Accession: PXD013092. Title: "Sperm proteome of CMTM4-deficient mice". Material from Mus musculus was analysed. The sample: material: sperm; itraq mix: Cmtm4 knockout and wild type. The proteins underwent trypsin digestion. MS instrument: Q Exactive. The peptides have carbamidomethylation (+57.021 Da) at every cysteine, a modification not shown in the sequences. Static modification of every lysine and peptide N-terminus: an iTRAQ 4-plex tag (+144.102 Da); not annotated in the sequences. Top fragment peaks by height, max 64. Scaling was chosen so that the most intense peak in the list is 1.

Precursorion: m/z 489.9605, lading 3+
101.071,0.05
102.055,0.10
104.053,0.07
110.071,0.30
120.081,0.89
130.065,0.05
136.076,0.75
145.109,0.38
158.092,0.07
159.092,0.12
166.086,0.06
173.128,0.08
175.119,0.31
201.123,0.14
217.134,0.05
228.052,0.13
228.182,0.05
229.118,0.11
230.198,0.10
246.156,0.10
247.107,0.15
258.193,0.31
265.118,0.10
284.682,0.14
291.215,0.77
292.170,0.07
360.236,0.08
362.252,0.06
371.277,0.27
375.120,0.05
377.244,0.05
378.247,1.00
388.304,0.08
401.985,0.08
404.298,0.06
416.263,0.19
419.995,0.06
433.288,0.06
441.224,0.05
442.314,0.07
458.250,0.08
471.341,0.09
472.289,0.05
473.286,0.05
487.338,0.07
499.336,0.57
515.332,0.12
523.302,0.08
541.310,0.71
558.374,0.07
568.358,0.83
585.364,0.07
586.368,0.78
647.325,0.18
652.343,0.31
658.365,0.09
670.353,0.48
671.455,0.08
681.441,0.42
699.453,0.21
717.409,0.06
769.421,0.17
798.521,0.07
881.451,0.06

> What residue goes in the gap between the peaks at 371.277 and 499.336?
Observed difference: 128.059. Matching residue: glutamine (Q). Residue mass: 128.059.

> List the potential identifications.
ILQSLVEYSK 99%

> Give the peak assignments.
  101.071 Q immonium
  102.055 E immonium
  136.076 Y immonium
  145.109 cleaved tag
  173.128 int SL-CO
  201.123 int SL
  229.118 int VE
  230.198 a1
  258.193 b1
  291.215 y1
  360.236 y2-H2O
  371.277 b2
  378.247 y2
  471.341 a3
  499.336 b3
  523.302 y3-H2O
  541.310 y3
  558.374 a4
  568.358 b4-H2O
  586.368 b4
  652.343 y4-H2O
  670.353 y4
  671.455 a5
  681.441 b5-H2O
  699.453 b5
  769.421 y5
  798.521 b6

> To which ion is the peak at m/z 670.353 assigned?
Peak m/z 670.353 -> y4: the last 4 residues (EYSK), charge 1+.